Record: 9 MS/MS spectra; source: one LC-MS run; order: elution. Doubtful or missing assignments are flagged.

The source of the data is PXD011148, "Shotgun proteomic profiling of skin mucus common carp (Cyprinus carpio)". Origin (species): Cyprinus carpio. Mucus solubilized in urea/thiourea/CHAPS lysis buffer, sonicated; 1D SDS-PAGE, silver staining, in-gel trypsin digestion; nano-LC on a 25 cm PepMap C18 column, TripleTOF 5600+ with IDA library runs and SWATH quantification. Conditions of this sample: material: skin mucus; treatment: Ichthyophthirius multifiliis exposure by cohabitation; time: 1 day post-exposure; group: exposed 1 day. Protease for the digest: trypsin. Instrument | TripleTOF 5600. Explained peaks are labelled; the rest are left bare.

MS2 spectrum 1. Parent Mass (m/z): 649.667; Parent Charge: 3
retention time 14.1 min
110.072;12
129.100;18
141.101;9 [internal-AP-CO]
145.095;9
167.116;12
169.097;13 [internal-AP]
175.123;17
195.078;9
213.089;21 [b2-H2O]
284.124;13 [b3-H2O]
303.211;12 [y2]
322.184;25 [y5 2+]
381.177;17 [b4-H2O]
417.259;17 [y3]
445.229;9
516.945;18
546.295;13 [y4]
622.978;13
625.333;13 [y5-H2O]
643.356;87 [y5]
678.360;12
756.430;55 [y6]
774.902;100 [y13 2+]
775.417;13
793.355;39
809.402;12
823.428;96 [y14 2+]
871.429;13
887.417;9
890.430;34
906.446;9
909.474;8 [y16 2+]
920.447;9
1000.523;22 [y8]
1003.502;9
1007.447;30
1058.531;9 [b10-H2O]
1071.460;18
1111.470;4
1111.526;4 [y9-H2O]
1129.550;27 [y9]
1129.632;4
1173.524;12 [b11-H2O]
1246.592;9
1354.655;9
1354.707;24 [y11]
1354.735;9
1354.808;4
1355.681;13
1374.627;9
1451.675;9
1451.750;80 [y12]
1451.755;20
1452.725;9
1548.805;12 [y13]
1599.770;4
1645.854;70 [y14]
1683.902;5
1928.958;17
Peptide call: ETAPPPPKEEDLPENKR
Confidence: confident, 99%
Other candidates: none
Intensity explained: 63%; Cleavages seen: 12 of 16; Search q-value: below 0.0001; Neutral mass: 1945.979 Da; Stretches of unproven order: T2-A3, P7-K8, E10-D11, K16-R17

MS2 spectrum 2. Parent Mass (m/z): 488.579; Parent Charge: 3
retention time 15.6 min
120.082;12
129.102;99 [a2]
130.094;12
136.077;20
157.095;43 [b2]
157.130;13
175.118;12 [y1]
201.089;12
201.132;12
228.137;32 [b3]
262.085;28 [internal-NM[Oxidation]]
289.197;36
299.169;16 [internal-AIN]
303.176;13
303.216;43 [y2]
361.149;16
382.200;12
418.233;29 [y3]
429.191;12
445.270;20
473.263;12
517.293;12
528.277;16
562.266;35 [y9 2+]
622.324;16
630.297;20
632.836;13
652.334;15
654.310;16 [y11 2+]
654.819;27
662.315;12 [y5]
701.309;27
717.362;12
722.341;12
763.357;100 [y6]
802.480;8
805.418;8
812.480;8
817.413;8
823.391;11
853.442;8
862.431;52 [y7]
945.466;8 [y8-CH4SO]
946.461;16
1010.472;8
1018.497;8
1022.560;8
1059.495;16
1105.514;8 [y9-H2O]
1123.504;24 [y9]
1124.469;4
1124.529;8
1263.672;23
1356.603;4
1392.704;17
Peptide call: GVAINM[Oxidation]VTEDDKR
Confidence: confident, 99%
Other candidates: none
Intensity explained: 51%; Cleavages seen: 9 of 12; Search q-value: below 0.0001; Neutral mass: 1462.715 Da; Stretches of unproven order: G1-V2, N5-M6, E9-D10

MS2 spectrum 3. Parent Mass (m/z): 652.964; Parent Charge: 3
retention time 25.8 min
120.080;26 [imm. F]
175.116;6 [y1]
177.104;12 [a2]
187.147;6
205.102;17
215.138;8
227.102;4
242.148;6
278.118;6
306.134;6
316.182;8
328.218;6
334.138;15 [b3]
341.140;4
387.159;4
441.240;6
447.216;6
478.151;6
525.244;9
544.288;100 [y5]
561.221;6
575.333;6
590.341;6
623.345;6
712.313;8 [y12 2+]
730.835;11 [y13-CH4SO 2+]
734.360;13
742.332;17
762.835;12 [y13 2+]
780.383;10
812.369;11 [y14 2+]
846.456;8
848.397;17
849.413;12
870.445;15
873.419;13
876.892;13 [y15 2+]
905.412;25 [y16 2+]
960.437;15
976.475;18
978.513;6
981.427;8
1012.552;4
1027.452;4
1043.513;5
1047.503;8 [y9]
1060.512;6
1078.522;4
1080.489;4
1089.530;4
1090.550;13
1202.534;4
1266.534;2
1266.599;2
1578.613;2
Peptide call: FGEVTDC[Carbamidomethyl]TIKM[Oxidation]DPNTGR
Confidence: probable, 90%
Other candidates: none
Intensity explained: 42%; Cleavages seen: 8 of 16; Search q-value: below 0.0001; Neutral mass: 1955.870 Da; Stretches of unproven order: D6-T8, I9-D12, P13-G16

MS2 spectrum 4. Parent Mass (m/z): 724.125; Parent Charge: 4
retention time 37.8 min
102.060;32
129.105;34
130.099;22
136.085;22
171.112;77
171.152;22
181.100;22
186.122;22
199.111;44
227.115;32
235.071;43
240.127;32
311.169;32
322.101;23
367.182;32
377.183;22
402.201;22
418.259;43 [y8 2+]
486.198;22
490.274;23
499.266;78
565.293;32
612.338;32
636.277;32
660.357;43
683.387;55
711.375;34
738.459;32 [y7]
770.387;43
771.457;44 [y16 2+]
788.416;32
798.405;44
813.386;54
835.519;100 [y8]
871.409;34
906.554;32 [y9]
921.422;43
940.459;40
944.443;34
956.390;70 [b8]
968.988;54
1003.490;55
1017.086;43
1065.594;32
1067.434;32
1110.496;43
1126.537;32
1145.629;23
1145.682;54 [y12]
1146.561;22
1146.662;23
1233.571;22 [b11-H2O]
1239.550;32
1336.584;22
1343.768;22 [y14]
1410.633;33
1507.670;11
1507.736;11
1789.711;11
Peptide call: [Acetyl]-ADQEARENPTPTPTPTPAAAPPAAVRPK
Confidence: probable, 90%
Other candidates: none
Intensity explained: 20%; Cleavages seen: 7 of 27; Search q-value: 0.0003; From protein: protein-glutamine gamma-glutamyltransferase (A0A8C1N7P9); Protein's organism: Cyprinus carpio; Neutral mass: 2892.471 Da; Stretches of unproven order: A1-N8, P9-T12, P13-T14, P15-T16, P17-A19, P22-K28

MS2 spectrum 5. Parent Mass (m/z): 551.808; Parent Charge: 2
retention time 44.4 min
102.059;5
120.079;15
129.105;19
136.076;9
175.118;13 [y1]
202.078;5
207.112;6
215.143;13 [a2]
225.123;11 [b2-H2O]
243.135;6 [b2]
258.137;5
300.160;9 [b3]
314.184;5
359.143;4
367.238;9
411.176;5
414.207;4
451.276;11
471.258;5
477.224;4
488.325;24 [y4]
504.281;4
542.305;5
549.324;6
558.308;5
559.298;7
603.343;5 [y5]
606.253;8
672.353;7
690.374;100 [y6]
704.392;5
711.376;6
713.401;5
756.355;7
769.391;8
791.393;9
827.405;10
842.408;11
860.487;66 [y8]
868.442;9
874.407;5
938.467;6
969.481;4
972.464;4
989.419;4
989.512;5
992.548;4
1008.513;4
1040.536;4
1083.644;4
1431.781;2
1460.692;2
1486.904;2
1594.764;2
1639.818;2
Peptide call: ELGISDTLVR
Confidence: confident, 99%
Other candidates: none
Intensity explained: 47%; Cleavages seen: 6 of 9; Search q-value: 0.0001; From protein: Cystathionine gamma-lyase (LOC122133984, A0A8C2GVH4); Protein's organism: Cyprinus carpio; Neutral mass: 1101.601 Da; Stretches of unproven order: E1-L2, T7-V9

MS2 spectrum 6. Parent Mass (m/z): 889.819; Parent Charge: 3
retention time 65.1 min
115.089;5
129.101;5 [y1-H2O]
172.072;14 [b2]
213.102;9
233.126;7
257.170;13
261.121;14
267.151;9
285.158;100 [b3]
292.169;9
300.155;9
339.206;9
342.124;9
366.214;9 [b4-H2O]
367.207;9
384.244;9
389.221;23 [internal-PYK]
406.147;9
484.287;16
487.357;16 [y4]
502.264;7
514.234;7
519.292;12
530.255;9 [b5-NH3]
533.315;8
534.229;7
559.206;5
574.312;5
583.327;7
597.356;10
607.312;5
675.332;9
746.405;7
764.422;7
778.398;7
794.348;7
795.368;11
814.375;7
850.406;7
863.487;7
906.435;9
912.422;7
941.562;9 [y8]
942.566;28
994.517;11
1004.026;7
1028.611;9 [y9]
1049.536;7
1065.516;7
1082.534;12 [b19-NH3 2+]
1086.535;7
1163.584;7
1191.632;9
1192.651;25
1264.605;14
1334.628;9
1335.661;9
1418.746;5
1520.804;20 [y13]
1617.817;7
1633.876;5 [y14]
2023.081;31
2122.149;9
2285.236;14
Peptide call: NGLVYVPYKISNQYSPDEIKVIK
Confidence: probable, 90%
Other candidates: none
Intensity explained: 32%; Cleavages seen: 7 of 22; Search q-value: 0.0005; Neutral mass: 2666.435 Da; Stretches of unproven order: N1-G2, V4-K9, S11-Y14, P16-I19, K20-K23

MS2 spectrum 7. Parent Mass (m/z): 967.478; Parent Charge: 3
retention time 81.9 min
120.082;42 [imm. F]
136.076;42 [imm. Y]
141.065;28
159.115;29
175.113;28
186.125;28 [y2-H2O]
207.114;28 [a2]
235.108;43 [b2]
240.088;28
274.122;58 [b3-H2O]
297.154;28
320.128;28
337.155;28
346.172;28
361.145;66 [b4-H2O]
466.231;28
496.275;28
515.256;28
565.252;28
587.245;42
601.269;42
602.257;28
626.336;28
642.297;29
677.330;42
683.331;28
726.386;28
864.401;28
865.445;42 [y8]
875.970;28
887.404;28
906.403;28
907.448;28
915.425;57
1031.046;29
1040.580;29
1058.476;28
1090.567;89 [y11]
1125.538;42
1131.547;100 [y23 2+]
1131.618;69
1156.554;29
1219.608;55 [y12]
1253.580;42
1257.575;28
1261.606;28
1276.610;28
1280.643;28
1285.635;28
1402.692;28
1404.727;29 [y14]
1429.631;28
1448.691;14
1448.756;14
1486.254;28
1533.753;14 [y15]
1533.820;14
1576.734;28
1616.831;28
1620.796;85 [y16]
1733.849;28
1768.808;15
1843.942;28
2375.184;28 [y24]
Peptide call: YAGSFLGGSPTEISEGKEPAGFWSALGGK
Confidence: probable, 90%
Other candidates: none
Intensity explained: 34%; Cleavages seen: 9 of 28; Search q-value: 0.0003; Neutral mass: 2899.412 Da; Stretches of unproven order: Y1-A2, G3-F5, G7-I13, G16-K17, P19-G21, F22-K29

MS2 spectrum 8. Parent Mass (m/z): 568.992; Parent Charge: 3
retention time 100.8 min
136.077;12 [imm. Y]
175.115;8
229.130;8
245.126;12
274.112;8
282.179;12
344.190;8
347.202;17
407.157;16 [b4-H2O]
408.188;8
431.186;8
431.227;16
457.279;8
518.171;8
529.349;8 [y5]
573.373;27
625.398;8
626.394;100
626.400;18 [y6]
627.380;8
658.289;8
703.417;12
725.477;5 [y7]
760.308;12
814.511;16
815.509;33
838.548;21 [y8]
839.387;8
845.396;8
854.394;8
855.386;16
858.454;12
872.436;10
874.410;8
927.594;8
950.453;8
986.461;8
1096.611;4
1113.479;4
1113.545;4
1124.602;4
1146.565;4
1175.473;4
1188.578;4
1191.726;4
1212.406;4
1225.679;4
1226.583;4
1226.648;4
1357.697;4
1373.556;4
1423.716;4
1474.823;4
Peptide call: SSYSVPFVIVPLALGR
Confidence: likely, 65%
Other candidates: SSYSVPFVLVPLALGR (unlikely, 25%)
The I/L forms fit the peaks equally well.
Neutral mass: 1703.954 Da

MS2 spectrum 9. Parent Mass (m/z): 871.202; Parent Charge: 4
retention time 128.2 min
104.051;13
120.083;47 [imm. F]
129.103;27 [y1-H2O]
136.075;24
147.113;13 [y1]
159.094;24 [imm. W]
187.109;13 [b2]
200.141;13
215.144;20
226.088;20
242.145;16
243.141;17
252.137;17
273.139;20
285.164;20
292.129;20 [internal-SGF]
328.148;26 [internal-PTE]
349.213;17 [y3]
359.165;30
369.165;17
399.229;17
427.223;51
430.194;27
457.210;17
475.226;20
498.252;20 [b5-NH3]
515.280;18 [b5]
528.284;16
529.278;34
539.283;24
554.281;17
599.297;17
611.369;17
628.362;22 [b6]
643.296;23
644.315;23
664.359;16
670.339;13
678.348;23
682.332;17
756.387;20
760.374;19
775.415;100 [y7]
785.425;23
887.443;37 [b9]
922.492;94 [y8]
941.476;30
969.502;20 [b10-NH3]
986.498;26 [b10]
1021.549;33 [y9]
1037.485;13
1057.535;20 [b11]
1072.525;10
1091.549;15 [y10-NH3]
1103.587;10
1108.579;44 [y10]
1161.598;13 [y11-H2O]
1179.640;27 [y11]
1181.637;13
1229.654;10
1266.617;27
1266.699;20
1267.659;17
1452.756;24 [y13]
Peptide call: VSTLNISGDVAVNLSGFLQNWSASVFPTEVTTK
Confidence: probable, 90%
Other candidates: none
Intensity explained: 46%; Cleavages seen: 14 of 32; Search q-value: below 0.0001; From protein: Uncharacterized protein lgals4 isoform X3 (lgals4, A0A9R0BDJ3); Protein's organism: Cyprinus carpio; Neutral mass: 3480.779 Da; Stretches of unproven order: V1-S2, T3-N5, S7-D9, V12-N20, W21-S22, P27-V30